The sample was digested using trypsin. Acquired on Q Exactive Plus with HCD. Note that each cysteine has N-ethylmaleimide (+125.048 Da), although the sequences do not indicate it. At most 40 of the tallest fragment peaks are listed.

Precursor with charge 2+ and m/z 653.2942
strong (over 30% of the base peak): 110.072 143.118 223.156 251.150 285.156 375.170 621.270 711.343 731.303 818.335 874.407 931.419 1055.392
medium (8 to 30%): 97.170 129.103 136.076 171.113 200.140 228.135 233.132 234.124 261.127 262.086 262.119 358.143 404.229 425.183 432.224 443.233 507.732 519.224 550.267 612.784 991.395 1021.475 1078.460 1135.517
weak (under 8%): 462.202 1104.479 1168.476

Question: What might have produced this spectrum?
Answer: LNM(+15.99)LSPDGSCK (prob. 0.99)

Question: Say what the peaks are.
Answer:
129.103: y1-H2O
200.140: a2
228.135: b2
358.143: b3-NH3
375.170: b3
462.202: y3
519.224: y4
731.303: y6
818.335: y7
931.419: b9
1078.460: y9

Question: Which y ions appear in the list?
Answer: y3, y4, y6, y7 and y9.

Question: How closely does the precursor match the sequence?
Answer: With a calculated m/z of 653.2943, the error comes to -0.2 ppm.

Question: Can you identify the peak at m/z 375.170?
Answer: Peak at m/z 375.170, assigned b3: the first 3 residues (LNM), charge 1+.